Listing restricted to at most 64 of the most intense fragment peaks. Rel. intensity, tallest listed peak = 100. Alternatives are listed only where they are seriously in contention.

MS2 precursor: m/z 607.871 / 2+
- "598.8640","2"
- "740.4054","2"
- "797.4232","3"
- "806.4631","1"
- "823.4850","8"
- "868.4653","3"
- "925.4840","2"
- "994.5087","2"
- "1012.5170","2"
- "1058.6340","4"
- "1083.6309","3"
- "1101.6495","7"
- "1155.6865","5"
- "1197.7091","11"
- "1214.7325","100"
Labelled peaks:
- 598.8640: precursor-H2O++
- 806.4631: b7-NH3+
- 823.4850: b7+
- 1058.6340: y9+
- 1083.6309: b9+
- 1214.7325: precursor+
Hits:
  RPIRKGDIFL, 0.90
Molecular formula: C56H95N17O13
Monoisotopic mass: 1213.7295 Da
Intensity explained: 76%
Backbone bonds with an ion: 3 of 9
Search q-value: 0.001
Neutral mass: 1213.727 Da
Residues the ladder does not order: P2-D7, I8-F9

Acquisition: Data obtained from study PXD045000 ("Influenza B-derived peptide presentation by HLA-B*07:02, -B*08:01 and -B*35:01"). The specimen is from Homo sapiens. Recorded for this sample: strain: C1R.B*07:02; material: B-lymphoblastoid cells; genotype: transfected with HLA-B*07:02; treatment: uninfected; extract: HLA class I peptides immunopurified with W6/32 antibody; fraction: pool 1. Proteolytic digestion was not part of the sample preparation. Analysis was carried out on Q Exactive.